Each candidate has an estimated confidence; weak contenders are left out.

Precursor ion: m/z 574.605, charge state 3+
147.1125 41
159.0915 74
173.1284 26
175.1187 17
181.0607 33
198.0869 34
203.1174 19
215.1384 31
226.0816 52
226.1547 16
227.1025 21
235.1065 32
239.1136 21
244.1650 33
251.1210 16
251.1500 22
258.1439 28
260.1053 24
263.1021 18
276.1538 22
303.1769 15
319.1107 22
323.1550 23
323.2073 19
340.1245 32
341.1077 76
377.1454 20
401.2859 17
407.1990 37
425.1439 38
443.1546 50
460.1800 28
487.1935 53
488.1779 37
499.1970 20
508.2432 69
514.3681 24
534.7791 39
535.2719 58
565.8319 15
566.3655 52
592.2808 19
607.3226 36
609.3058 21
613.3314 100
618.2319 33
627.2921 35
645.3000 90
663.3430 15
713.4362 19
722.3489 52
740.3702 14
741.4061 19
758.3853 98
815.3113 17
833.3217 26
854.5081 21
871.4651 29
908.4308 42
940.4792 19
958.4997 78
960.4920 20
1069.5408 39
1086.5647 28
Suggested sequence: QNDFMQSILHTMEK [99%]
Modified residues: none | Calculated monoisotopic mass: 1720.7913 Da | Intensity explained: 56% | Backbone bonds with an ion: 10 of 13 | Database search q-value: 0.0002 | Neutral mass: 1720.793 Da | Residues whose order the peaks leave open: Q1-F4
Interpreted peaks:
147.1125 41 y1
159.0915 74 unassigned
173.1284 26 unassigned
175.1187 17 unassigned
181.0607 33 unassigned
198.0869 34 unassigned
203.1174 19 unassigned
215.1384 31 unassigned
226.0816 52 b2-17
226.1547 16 unassigned
227.1025 21 unassigned
235.1065 32 int DF-28
239.1136 21 int HT
244.1650 33 unassigned
251.1210 16 unassigned
251.1500 22 int LH
258.1439 28 y2-18
260.1053 24 int MQ
263.1021 18 int DF
276.1538 22 y2
303.1769 15 unassigned
319.1107 22 unassigned
323.1550 23 y5^2
323.2073 19 unassigned
340.1245 32 b3-18
341.1077 76 b3-17
377.1454 20 int NDF
401.2859 17 unassigned
407.1990 37 y3
425.1439 38 unassigned
443.1546 50 unassigned
460.1800 28 unassigned
487.1935 53 b4-18
488.1779 37 b4-17
499.1970 20 int HTME
508.2432 69 y4
514.3681 24 unassigned
534.7791 39 y9-18^2
535.2719 58 y9-17^2
565.8319 15 unassigned
566.3655 52 unassigned
592.2808 19 unassigned
607.3226 36 unassigned
609.3058 21 y10^2
613.3314 100 unassigned
618.2319 33 b5-18
627.2921 35 y5-18
645.3000 90 y5
663.3430 15 unassigned
713.4362 19 unassigned
722.3489 52 unassigned
740.3702 14 y6-18
741.4061 19 unassigned
758.3853 98 y6
815.3113 17 unassigned
833.3217 26 b7-18
854.5081 21 unassigned
871.4651 29 y7
908.4308 42 unassigned
940.4792 19 y8-18
958.4997 78 y8
960.4920 20 unassigned
1069.5408 39 y9-17
1086.5647 28 y9

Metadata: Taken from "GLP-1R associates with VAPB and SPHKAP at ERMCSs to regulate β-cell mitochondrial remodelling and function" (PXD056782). The sample was taken from Rattus norvegicus. The sample was digested using trypsin. Precursors were fragmented using HCD; instrument: Q Exactive.